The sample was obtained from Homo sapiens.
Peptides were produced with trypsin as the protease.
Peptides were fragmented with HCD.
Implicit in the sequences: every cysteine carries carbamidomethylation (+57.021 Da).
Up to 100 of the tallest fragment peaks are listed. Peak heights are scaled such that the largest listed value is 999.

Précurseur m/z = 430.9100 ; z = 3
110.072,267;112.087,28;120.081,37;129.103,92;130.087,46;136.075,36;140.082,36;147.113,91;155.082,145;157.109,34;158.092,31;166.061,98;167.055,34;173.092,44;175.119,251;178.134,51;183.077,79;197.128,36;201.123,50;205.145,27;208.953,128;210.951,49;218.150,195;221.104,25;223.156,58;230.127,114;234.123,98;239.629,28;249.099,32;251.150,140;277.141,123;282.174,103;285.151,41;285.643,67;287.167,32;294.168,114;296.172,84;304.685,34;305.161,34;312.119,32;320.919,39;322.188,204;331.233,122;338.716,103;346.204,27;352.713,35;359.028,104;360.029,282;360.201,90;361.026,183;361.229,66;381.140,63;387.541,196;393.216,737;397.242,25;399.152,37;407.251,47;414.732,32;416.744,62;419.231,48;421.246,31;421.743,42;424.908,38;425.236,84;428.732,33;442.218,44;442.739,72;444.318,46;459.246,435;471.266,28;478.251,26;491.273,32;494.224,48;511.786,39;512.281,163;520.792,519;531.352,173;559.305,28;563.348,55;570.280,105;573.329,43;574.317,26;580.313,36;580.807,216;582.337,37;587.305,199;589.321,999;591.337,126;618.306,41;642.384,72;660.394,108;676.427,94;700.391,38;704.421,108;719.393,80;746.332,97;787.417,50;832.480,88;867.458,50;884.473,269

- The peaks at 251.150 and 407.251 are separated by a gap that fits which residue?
  Gap: 156.101 | Match: arginine (R) | Residue mass: 156.101

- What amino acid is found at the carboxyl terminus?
  R (arginine).

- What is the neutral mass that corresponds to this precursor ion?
  Multiplying (m/z − 1.00728) by 3 gives a neutral mass of 1289.708 Da.

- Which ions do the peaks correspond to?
  110.07 -> imm(H) | 112.09 -> imm(R-NH3) | 120.08 -> imm(F) | 157.11 -> y_1-H2O | 158.09 -> y_1-NH3 | 175.12 -> y_1 | 201.12 -> internal SL | 223.16 -> a_2 | 230.13 -> y_3²⁺ | 251.15 -> b_2 | 285.64 -> y_4-NH3²⁺ | 287.17 -> b_5-H2O²⁺ | 294.17 -> internal HR | 296.17 -> b_5²⁺ | 305.16 -> y_2-NH3 | 322.19 -> y_2 | 352.71 -> b_6²⁺ | 393.22 -> y_9³⁺ | 407.25 -> b_3 | 416.74 -> b_7²⁺ | 424.91 -> parent-H2O³⁺ | 425.24 -> parent-NH3³⁺ | 442.22 -> y_3-NH3 | 442.74 -> y_7²⁺ | 459.25 -> y_3 | 478.25 -> internal HRPS | 511.79 -> y_8-H2O²⁺ | 512.28 -> y_8-NH3²⁺ | 520.79 -> y_8²⁺ | 570.28 -> y_4-NH3 | 573.33 -> b_5-H2O | 580.31 -> y_9-H2O²⁺ | 580.81 -> y_9-NH3²⁺ | 587.31 -> y_4 | 589.32 -> y_9²⁺ | 591.34 -> b_5 | 676.43 -> a_6 | 700.39 -> y_5 | 704.42 -> b_6 | 787.42 -> y_6 | 832.48 -> b_7 | 884.47 -> y_7

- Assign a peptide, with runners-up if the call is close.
  LHRPSLQHFR
Match confidence: 99%
Runners-up: none